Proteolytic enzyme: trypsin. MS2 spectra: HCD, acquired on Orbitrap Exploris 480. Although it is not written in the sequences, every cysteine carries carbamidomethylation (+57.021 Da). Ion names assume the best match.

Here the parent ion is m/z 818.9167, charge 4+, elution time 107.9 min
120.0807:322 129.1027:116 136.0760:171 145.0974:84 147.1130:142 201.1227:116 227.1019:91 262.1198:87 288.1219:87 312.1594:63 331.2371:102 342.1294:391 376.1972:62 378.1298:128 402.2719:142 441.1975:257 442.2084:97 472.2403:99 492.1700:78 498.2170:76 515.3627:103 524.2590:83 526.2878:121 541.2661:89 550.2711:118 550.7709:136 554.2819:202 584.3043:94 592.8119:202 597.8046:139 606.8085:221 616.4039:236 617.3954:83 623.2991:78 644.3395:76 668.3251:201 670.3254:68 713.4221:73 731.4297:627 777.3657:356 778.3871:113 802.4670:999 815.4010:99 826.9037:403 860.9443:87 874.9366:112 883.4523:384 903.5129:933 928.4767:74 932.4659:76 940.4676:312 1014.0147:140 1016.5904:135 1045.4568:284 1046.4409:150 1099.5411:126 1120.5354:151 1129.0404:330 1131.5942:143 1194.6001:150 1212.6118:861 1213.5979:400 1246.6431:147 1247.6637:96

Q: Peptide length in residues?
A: Residues: 30.

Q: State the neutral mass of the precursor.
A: (m/z − 1.00728) × 4 = 3271.638 Da.

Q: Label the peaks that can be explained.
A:
120.0807 F immonium
129.1027 b2²⁺
147.1130 y1
201.1227 internal SI
227.1019 internal EP
262.1198 internal NF
288.1219 internal TAD
331.2371 y3
342.1294 internal PED
376.1972 b7-NH3²⁺
378.1298 internal FDD
402.2719 y4
441.1975 internal PEDV
492.1700 internal NFDD
498.2170 internal PVGED
515.3627 y5
541.2661 b10-H2O²⁺
550.2711 b10²⁺
550.7709 b10²⁺ isotope
554.2819 internal PEDVL
597.8046 b11-H2O²⁺
606.8085 b11²⁺
616.4039 y6
668.3251 internal PEDVLN
713.4221 y7-H2O
731.4297 y7
777.3657 b14²⁺
802.4670 y8
826.9037 b15²⁺
874.9366 b16-NH3²⁺
883.4523 b8
903.5129 y9
940.4676 b17²⁺
1014.0147 b18²⁺
1016.5904 y10
1099.5411 b10
1129.0404 b20²⁺
1194.6001 b11-H2O
1212.6118 b11
1246.6431 y12

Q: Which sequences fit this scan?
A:
1. KKEPVGEDESIPEDVLNFDDLTADTLAALK - secure

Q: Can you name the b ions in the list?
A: b2, b8, b10, b11, b14, b15, b17, b18 and b20.

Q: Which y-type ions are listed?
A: y1, y3, y4, y5, y6, y7, y8, y9, y10 and y12.

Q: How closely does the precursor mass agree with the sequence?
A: The m/z calculates to 818.9160, so the error is +0.9 ppm.

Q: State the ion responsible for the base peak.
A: The peak at m/z 802.4670 comes from y8, that is, the last 8 residues (ADTLAALK), charge 1+.